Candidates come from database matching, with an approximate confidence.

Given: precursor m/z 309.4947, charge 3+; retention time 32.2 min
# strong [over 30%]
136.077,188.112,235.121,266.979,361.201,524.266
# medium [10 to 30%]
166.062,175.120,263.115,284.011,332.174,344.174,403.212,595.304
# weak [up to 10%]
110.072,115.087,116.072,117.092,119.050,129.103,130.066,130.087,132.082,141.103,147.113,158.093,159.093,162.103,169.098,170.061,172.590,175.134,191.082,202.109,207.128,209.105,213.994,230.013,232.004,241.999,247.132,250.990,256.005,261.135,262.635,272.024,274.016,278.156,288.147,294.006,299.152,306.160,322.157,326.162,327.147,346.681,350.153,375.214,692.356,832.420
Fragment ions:
- 175.120: y1
- 361.201: y2
- 524.266: y3
- 262.635: y3++
- 595.304: y4
- 692.356: y5
- 346.681: y5++
- 235.121: b2
- 332.174: b3
- 403.212: b4
- 202.109: b4++
- 158.093: y1-NH3
- 344.174: y2-NH3
- 172.590: y2-NH3++
- 207.128: a2
- 375.214: a4
- 141.103: internal-PA-CO
- 169.098: internal-PA
- 306.160: internal-HPA
- 322.157: internal-YW-CO
- 350.153: internal-YW
- 110.072: Imm-H
- 136.077: Imm-Y
- 159.093: Imm-W
Sequences that fit:
#1 PHPAYWR, probability 98%
Mods: none; Formula: C45H59N13O9; Error: +6.9 ppm; Intensity explained: 70%; Bond coverage: 5 of 6; Protein: Phosphatidylserine synthase 2 (PTDSS2, Q9BVG9); Organism: Homo sapiens; Residues whose order the peaks leave open: P1-H2

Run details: Material from Homo sapiens was analysed. Proteolysis: trypsin. Fragmentation was carried out by HCD.